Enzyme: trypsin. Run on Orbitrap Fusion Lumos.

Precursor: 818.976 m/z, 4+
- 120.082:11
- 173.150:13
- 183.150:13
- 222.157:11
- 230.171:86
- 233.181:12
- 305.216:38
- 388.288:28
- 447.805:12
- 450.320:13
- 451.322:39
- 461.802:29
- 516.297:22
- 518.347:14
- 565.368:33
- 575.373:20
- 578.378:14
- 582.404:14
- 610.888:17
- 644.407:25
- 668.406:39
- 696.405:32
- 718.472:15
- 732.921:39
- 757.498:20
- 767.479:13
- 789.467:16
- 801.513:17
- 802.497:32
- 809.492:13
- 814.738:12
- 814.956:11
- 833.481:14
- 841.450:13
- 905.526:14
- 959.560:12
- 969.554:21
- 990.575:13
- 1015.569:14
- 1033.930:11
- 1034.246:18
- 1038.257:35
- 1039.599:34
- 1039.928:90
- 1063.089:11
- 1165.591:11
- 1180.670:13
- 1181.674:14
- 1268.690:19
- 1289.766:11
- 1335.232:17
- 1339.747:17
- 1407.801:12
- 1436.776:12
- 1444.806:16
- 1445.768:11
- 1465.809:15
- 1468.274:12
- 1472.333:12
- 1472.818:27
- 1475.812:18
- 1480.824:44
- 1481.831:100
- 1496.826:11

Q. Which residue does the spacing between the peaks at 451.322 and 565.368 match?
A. The spacing of 114.046 matches asparagine (N), whose residue mass is 114.043.

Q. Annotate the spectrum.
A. y1 +K[+304.2071] (451.322); y2 +N (565.368); y3 +M (696.405); y4 +L (809.492); y9 (1339.747); y14²⁺ (969.554); y20²⁺ (1268.690); b3²⁺ +[+304.2071]-K[+304.2071]GQ (461.802); b4²⁺ +L (518.347); b5²⁺ +N (575.373); b6²⁺ +A (610.888); b7²⁺ +D (668.406); b8²⁺ +E (732.921); b9²⁺ +I (789.467); F immonium (120.082); intact tag (305.216)

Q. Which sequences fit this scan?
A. [+304.2071]-K[+304.2071]GQLNADEISLRPAQSFLMNK[+304.2071] [very high, 99%]